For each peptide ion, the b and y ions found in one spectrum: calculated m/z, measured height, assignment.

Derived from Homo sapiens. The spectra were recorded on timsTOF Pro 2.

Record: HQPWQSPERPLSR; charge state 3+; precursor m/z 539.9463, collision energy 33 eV
mz[314.6981]=0.98 = y5²⁺
mz[375.2350]=0.49 = y3
mz[427.7458]=0.61 = y7²⁺
mz[471.2618]=0.54 = y8²⁺
mz[472.2878]=0.22 = y4
mz[535.2911]=0.64 = y9²⁺
mz[628.3307]=0.63 = y10²⁺
mz[628.3889]=0.54 = y5
mz[676.8571]=1.00 = y11²⁺
mz[941.5163]=0.33 = y8

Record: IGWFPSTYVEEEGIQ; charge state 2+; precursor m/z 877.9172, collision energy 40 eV
mz[260.1605]=0.48 = y2
mz[317.1819]=0.60 = y3
mz[357.1921]=0.08 = b3
mz[446.2245]=0.44 = y4
mz[504.2605]=0.52 = b4
mz[575.2672]=0.56 = y5
mz[601.3133]=0.64 = b5
mz[688.3453]=0.17 = b6
mz[704.3098]=0.69 = y6
mz[789.3930]=0.74 = b7
mz[803.3781]=0.35 = y7
mz[952.4564]=0.26 = b8
mz[966.4415]=0.37 = y8
mz[1051.5248]=0.15 = b9
mz[1067.4891]=0.18 = y9
mz[1180.5674]=0.47 = b10
mz[1251.5740]=1.00 = y11
mz[1309.6100]=0.39 = b11
mz[1438.6525]=0.43 = b12
mz[1495.6740]=0.07 = b13
mz[1608.7581]=0.07 = b14

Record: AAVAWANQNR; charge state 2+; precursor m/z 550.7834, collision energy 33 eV
mz[242.1499]=0.43 = b3
mz[417.2205]=0.48 = y3
mz[499.2664]=0.57 = b5
mz[531.2634]=0.48 = y4
mz[602.3005]=0.45 = y5
mz[788.3798]=0.58 = y6
mz[859.4169]=1.00 = y7
mz[926.4479]=0.31 = b9
mz[958.4854]=0.59 = y8
mz[1029.5225]=0.48 = y9

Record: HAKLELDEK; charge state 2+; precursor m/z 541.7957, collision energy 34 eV
mz[276.1554]=1.00 = y2
mz[391.1823]=0.47 = y3
mz[504.2664]=0.78 = y4
mz[579.3250]=0.13 = b5
mz[692.4090]=0.42 = b6
mz[807.4359]=0.57 = b7

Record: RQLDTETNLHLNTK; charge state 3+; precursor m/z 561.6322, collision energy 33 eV
mz[285.1670]=0.25 = b2
mz[362.2034]=0.69 = y3
mz[398.2510]=0.33 = b3
mz[422.7116]=0.43 = b7²⁺
mz[475.2875]=0.53 = y4
mz[513.2780]=1.00 = b4
mz[604.8046]=0.40 = b10²⁺
mz[612.3464]=0.65 = y5
mz[614.3256]=0.39 = b5
mz[643.3228]=0.24 = y11²⁺
mz[661.3466]=0.35 = b11²⁺
mz[718.3680]=0.42 = b12²⁺
mz[725.4304]=0.14 = y6
mz[743.3682]=0.64 = b6
mz[839.4734]=0.11 = y7
mz[844.4159]=0.10 = b7
mz[940.5211]=0.11 = y8
mz[958.4589]=0.41 = b8
mz[1071.5430]=0.60 = b9

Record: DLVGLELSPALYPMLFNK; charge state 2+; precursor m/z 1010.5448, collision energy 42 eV
mz[229.1183]=0.44 = b2
mz[385.2082]=0.33 = b4
mz[408.2242]=0.48 = y3
mz[498.2922]=0.11 = b5
mz[627.3348]=1.00 = b6
mz[740.4189]=0.60 = b7
mz[749.4014]=0.55 = y6
mz[827.4509]=0.12 = b8
mz[912.4648]=0.16 = y7
mz[1096.5859]=0.11 = y9
mz[1108.6249]=0.19 = b11
mz[1193.6387]=0.20 = y10
mz[1280.6708]=0.40 = y11
mz[1393.7548]=0.05 = y12
mz[1522.7974]=0.28 = y13

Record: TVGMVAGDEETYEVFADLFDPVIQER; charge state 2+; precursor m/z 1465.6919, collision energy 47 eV
mz[432.2201]=0.91 = y3
mz[545.3042]=0.61 = y4
mz[559.2908]=0.80 = b6
mz[731.3392]=0.93 = b8
mz[741.4254]=1.00 = y6
mz[856.4523]=0.71 = y7
mz[1003.5208]=0.73 = y8
mz[1231.6317]=0.20 = y10
mz[1253.5354]=0.96 = b12
mz[1302.6688]=0.96 = y11

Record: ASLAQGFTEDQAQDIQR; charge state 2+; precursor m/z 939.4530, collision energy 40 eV
mz[272.1605]=1.00 = b3
mz[303.1775]=0.45 = y2
mz[343.1976]=0.86 = b4
mz[416.2616]=0.33 = y3
mz[471.2562]=0.26 = b5
mz[528.2776]=0.44 = b6
mz[531.2885]=0.82 = y4
mz[659.3471]=0.41 = y5
mz[675.3461]=0.48 = b7
mz[730.3842]=0.14 = y6
mz[858.4428]=0.52 = y7
mz[905.4363]=0.29 = b9
mz[973.4697]=0.83 = y8
mz[1102.5123]=0.31 = y9
mz[1203.5601]=0.48 = y10
mz[1347.6176]=0.53 = b13
mz[1407.6499]=0.27 = y12
mz[1535.7085]=0.41 = y13

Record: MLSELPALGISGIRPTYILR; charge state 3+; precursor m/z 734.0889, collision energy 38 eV
mz[288.2030]=0.33 = y2
mz[332.1638]=0.29 = b3
mz[461.2065]=0.66 = b4
mz[574.2905]=0.45 = b5
mz[588.3484]=0.66 = y10²⁺
mz[673.4012]=0.99 = y12²⁺
mz[729.9432]=0.56 = y13²⁺
mz[762.4509]=0.34 = y6
mz[765.4617]=0.35 = y14²⁺
mz[813.9882]=0.89 = y15²⁺
mz[870.5302]=0.52 = y16²⁺
mz[935.0515]=0.06 = y17²⁺
mz[978.5675]=1.00 = y18²⁺
mz[1035.1095]=0.50 = y19²⁺
mz[1626.9690]=0.25 = y15

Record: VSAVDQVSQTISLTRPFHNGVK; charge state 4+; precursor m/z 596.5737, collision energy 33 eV
mz[357.2133]=0.14 = b4
mz[528.2909]=0.66 = y9²⁺
mz[554.3045]=0.05 = y5
mz[584.8329]=0.32 = y10²⁺
mz[600.2988]=0.22 = b6
mz[628.3489]=0.42 = y11²⁺
mz[684.8910]=1.00 = y12²⁺
mz[699.3672]=0.37 = b7
mz[735.4148]=0.60 = y13²⁺
mz[798.4257]=0.32 = y7
mz[799.4441]=0.32 = y14²⁺
mz[842.9601]=0.39 = y15²⁺
mz[892.4943]=0.34 = y16²⁺
mz[954.5268]=0.36 = y8
mz[1014.0370]=0.29 = y18²⁺
mz[1168.6586]=0.37 = y10
mz[1255.6906]=0.31 = y11

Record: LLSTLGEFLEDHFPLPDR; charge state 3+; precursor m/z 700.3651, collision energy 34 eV
mz[387.1987]=0.51 = y3
mz[597.3355]=0.50 = y5
mz[744.4039]=0.54 = y6
mz[786.3781]=0.89 = y13²⁺
mz[842.9201]=0.54 = y14²⁺
mz[881.4628]=0.33 = y7
mz[936.9600]=0.84 = y16²⁺
mz[993.5020]=1.00 = y17²⁺
mz[1125.5323]=0.34 = y9
mz[1238.6165]=0.19 = y10
mz[1385.6848]=0.50 = y11